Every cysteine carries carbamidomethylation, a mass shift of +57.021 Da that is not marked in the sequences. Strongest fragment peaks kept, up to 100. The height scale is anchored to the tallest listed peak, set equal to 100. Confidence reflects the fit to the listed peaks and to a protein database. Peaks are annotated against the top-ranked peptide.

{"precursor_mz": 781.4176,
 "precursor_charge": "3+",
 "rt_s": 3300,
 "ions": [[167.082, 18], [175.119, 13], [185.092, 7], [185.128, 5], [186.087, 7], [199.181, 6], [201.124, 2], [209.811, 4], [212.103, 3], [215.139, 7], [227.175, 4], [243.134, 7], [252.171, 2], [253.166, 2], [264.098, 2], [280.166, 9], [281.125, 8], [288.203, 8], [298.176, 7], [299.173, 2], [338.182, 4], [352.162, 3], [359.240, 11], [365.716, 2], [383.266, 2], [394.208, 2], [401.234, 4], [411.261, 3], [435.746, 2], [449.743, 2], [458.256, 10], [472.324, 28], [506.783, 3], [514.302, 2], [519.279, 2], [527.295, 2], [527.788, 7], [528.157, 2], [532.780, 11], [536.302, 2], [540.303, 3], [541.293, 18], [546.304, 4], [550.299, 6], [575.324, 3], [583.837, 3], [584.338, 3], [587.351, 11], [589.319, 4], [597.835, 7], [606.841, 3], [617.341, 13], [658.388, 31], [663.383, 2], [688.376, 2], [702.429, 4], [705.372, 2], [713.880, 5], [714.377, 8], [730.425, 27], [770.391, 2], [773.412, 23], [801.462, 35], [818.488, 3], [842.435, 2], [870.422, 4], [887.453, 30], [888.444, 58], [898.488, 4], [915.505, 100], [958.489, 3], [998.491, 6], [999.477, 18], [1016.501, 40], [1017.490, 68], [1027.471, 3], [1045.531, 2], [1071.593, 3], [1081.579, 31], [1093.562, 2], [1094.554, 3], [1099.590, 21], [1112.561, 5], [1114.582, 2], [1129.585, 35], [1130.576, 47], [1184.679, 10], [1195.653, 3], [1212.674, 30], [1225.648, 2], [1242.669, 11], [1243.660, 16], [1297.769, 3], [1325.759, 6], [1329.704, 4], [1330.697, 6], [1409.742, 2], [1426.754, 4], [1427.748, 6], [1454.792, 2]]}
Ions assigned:
mz,ion
167.082,internal-PS-H2O
175.119,y1
185.092,internal-PS
185.128,internal-AI
186.087,internal-AN
199.181,internal-LL-CO
201.124,internal-SL
212.103,internal-NP
215.139,internal-LE-CO
227.175,internal-LL
243.134,internal-LE
253.166,b2-NH3
280.166,internal-PSL-H2O
288.203,y2
298.176,internal-PSL
299.173,internal-IAN
359.240,y3
365.716,b6++
401.234,b7++
411.261,internal-PSLL
449.743,b8-NH3++
458.256,b8++
472.324,y4
506.783,b9++
540.303,internal-PSLLE
541.293,b10-H2O++
546.304,b4
550.299,b10++
587.351,y5
597.835,b11-H2O++
606.841,b11++
617.341,b5
658.388,y6
663.383,b12++
702.429,a6
705.372,y13-NH3++
713.880,y13++
714.377,y13++ M+1
730.425,b6
773.412,y7
801.462,b7
842.435,b15++
887.453,y8
898.488,y17++
915.505,b8
998.491,y9-H2O
999.477,y9-NH3
1016.501,y9
1071.593,a10
1081.579,b10-H2O
1099.590,b10
1112.561,y10-NH3
1114.582,y20++
1129.585,y10
1184.679,a11
1195.653,b11-NH3
1212.674,b11
1225.648,y11-NH3
1242.669,y11
1297.769,a12
1325.759,b12
1329.704,y12
1330.697,y12 M+1
1426.754,y13
1427.748,y13 M+1
1454.792,b13
Candidates:
  LRFEAIANPSLLENDADLAIR picked at isotope +1 - strong, 85%
  LRFEAIANPSLLEN[Deamidated]DADLAIR - very weak, 5%
The extra dalton could be deamidation or an isotope peak.
Molecular formula: C103H169N29O33
Monoisotopic mass: 2340.2438 Da
Intensity explained: 73%
Bonds covered: 18 of 20
Stretches of unproven order: R2-E4

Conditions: The sample under study is from Cupriavidus necator H16. enzyme=trypsin. Acquired on Q Exactive HF with HCD.